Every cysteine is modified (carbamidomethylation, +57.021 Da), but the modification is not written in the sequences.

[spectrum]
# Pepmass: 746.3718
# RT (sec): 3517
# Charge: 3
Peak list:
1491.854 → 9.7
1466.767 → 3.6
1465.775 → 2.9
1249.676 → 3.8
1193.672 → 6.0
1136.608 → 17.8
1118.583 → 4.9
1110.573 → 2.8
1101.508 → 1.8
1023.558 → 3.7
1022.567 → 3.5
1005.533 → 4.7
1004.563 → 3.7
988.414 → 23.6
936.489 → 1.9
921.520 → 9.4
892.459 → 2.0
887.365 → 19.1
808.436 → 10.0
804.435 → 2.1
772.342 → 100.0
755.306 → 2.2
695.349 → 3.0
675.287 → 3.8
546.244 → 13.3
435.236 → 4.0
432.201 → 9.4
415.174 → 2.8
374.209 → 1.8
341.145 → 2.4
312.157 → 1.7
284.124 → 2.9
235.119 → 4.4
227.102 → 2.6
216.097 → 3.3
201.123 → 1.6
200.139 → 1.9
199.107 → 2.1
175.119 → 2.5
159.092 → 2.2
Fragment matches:
175.12: y1+
199.11: int(PE-CO)
201.12: b2+
216.10: int(TN)
227.10: int(PE)
235.12: int(PH)
341.15: int(PEN)
374.21: int(PYL)
415.17: y3-NH3+
432.20: y3+
435.24: b4+
546.24: y4+
675.29: y5+
695.35: b6+
755.31: y6-NH3+
772.34: y6+
808.44: b7+
887.37: y7+
921.52: b8+
988.41: y8+
1004.56: b9-H2O+
1022.57: b9+
1101.51: y9+
1136.61: b10+
1465.78: b13+
1466.77: b13+ isotope
Peptide call: LSPHPYLLTNLTDPENPCR
Conf.: 99%
Other possibilities: n/a
Theoretical neutral mass: 2236.0947 Da
Backbone bonds with an ion: 14 of 18
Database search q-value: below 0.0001
Order taken from the database: L1-S2, P3-H4, P5-Y6, P17-C18

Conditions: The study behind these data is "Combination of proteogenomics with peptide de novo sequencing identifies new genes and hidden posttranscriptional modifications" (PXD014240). The analysed material came from Sordaria macrospora. Experimental condition: strain: R19027 (wild type); genotype: wild type; genome: PRJNA391581; material: mycelium; time: 7 days; medium: BMM liquid medium; method: trypsin digestion, pH 8. The digestion used trypsin.